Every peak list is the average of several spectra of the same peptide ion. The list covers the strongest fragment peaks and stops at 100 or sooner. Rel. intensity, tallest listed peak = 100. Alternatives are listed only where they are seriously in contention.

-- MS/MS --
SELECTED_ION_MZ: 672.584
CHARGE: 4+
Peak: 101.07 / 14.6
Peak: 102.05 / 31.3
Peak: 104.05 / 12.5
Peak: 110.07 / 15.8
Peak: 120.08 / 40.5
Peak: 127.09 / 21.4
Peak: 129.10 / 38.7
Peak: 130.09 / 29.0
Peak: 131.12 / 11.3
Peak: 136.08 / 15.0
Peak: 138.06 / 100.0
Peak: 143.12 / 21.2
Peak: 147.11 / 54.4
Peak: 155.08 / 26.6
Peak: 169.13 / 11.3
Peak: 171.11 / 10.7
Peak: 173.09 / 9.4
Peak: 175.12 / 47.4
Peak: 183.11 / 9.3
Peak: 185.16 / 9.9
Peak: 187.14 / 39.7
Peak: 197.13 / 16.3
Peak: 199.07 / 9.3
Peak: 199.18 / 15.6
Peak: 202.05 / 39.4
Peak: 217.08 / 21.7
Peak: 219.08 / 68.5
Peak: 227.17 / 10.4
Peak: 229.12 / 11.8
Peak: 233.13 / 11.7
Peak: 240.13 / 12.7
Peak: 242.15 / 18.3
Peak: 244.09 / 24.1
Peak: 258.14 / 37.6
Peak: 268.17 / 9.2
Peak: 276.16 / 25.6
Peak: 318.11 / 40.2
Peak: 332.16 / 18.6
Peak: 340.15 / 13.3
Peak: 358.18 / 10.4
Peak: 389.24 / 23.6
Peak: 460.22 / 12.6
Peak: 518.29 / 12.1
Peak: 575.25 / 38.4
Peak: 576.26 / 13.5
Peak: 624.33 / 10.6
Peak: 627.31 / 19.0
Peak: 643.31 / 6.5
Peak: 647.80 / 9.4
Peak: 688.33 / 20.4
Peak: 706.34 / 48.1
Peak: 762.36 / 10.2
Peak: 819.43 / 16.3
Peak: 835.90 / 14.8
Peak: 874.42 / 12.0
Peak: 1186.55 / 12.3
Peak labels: 147.11 (y1 +K) | 276.16 (y2 +E) | 389.24 (y3 +L) | 518.29 (y4 +E) | 706.34 (y6 +GM) | 819.43 (y7 +I) | 219.08 (b2 +AM(+15.99)) | 332.16 (b3 +L) | 460.22 (b4 +Q) | 575.25 (b5 +D) | 688.33 (b6 +I) | 129.10 (y1-H2O) | 130.09 (y1-NH3) | 258.14 (y2-H2O) | 155.08 (b2-CH4SO) | 268.17 (b3-CH4SO) | 624.33 (b6-CH4SO) | 318.11 (internal GME) | 101.07 (imm. Q) | 102.05 (imm. E) | 104.05 (imm. M) | 576.26 (b5 M+1)
Peptide: AM(+15.99)LQDIATLTGGTVISEEIGMELEK with a sodium ion in place of a proton (+21.982 Da) (unlocalised), probability 0.99

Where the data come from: The sample originates from Escherichia coli. Note that fragmentation was by HCD.